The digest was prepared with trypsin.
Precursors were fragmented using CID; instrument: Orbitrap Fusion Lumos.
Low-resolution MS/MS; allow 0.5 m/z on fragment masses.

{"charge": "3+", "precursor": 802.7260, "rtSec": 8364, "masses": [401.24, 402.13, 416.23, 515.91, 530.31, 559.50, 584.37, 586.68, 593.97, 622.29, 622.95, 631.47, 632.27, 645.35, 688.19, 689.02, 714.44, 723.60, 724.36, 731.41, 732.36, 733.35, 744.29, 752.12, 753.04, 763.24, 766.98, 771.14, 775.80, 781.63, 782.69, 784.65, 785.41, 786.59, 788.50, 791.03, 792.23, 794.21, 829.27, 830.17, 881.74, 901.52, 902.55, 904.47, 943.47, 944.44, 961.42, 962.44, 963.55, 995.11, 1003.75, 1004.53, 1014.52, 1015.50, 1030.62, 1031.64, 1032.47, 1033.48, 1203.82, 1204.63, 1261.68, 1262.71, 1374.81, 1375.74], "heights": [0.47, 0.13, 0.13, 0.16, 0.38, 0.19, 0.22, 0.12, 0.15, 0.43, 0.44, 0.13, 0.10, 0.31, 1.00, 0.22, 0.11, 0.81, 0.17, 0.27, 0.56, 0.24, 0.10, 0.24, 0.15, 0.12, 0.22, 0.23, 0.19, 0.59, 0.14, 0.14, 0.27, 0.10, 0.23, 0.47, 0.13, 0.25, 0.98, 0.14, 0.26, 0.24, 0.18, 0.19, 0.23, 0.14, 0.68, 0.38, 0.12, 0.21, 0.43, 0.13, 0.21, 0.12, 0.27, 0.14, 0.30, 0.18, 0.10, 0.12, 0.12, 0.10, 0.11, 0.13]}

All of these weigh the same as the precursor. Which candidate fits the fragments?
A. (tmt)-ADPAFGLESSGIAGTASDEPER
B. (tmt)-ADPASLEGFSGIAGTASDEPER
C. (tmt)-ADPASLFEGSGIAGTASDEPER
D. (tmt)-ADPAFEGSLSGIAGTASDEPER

A, sequence (tmt)-ADPAFGLESSGIAGTASDEPER. In terms of matched b and y ions, the counts are 18 for A, 14 for B, 14 for C and 15 for D.

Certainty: confident, 99%
Peak identities:
m/z 688.19: b12²⁺
m/z 723.60: b13²⁺
m/z 961.42: y9
m/z 732.36: y6
m/z 401.24: y3
m/z 622.29: b11-H2O²⁺
m/z 1003.75: b19²⁺
m/z 962.44: y9 isotope
m/z 530.31: y4
m/z 645.35: y5
m/z 1032.47: y10
m/z 785.41: y7-H2O
m/z 731.41: b5
m/z 1030.62: b8
m/z 881.74: b17²⁺
m/z 901.52: b7
m/z 752.12: b14²⁺
m/z 733.35: y6 isotope
m/z 943.47: y9-H2O
m/z 788.50: b6
m/z 584.37: b4
m/z 1014.52: y10-H2O
m/z 904.47: y8
m/z 902.55: b7 isotope
m/z 1033.48: y10 isotope
m/z 1031.64: b8 isotope
m/z 631.47: b11²⁺
m/z 416.23: b2
m/z 402.13: y3 isotope
m/z 1261.68: b11
m/z 1204.63: b10
m/z 1374.81: b12
m/z 1262.71: b11 isotope
m/z 786.59: y7-H2O isotope